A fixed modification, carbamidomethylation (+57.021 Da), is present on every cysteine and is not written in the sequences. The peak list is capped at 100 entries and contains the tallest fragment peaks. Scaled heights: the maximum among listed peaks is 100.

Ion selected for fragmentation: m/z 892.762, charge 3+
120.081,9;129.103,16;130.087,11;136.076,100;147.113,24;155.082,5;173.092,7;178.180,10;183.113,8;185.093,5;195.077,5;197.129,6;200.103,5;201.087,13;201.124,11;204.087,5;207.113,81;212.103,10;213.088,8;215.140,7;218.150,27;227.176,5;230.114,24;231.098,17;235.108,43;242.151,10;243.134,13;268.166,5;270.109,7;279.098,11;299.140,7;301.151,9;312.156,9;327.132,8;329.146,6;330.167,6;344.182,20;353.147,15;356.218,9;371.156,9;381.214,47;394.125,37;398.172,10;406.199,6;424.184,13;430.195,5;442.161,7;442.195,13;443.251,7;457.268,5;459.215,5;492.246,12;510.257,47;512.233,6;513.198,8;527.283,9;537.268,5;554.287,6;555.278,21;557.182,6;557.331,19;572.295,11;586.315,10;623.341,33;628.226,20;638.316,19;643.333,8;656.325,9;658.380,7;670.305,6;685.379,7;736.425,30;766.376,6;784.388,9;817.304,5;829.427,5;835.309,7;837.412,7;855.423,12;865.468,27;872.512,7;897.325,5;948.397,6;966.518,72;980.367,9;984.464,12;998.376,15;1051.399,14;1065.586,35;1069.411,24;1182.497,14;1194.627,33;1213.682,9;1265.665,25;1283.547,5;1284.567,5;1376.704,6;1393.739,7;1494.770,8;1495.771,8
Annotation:
  147.113 y1 +K
  218.150 y2 +A
  381.214 y3 +Y
  510.257 y4 +E
  623.341 y5 +I
  736.425 y6 +L
  865.468 y7 +E
  966.518 y8 +T
  1065.586 y9 +V
  1194.627 y10 +E
  1265.665 y11 +A
  1494.770 y13 +TQ
  235.108 b2 +AY
  398.172 b3 +Y
  513.198 b4 +D
  628.226 b5 +D
  897.325 b8 +PN[Deamidated]G
  998.376 b9 +T
  1069.411 b10 +A
  1182.497 b11 +L
  1283.547 b12 +T
  129.103 y1-H2O
  130.087 y1-NH3
  201.124 y2-NH3
  492.246 y4-H2O
  1376.704 y12-NH3
  980.367 b9-H2O
  1051.399 b10-H2O
  207.113 a2
  155.082 TA-H2O internal
  173.092 TA internal
  185.093 DP-CO internal
  197.129 LT-H2O internal
  200.103 QA internal
  201.087 AE internal
  212.103 TQ-H2O internal
  213.088 DP internal
  215.140 LT internal
  227.176 LI internal
  230.114 TQ internal
  231.098 TE internal
  243.134 EL internal
  270.109 PN[Deamidated]G internal
  279.098 YD internal
  299.140 YY-CO internal
  301.151 TQA internal
  312.156 EVT-H2O internal
  327.132 YY internal
  329.146 QAE internal
  330.167 EVT internal
  344.182 TEL internal
  356.218 ELI internal
  371.156 PN[Deamidated]GT internal
  394.125 YDD internal
  406.199 IEY internal
  430.195 TQAE internal
  442.161 YYD internal
  442.195 PN[Deamidated]GTA internal
  443.251 VTEL internal
  457.268 TELI internal
  555.278 PN[Deamidated]GTAL internal
  136.076 immonium Y
  1495.771 y13 isotope
Potential peptides:
#1 AYYDDPN[Deamidated]GTALTQAEVTELIEYAK - 95%
Modifications: deamidation on N7
Formula: C119H178N26O44
Theoretical neutral mass: 2675.2490 Da
Bonds covered: 20 of 23
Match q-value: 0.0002
Residues whose order the peaks leave open: A1-Y2, P6-G8

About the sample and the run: The protein sample was treated with trypsin for digestion. Peptides were fragmented with HCD and the spectra were recorded on Orbitrap Fusion Lumos.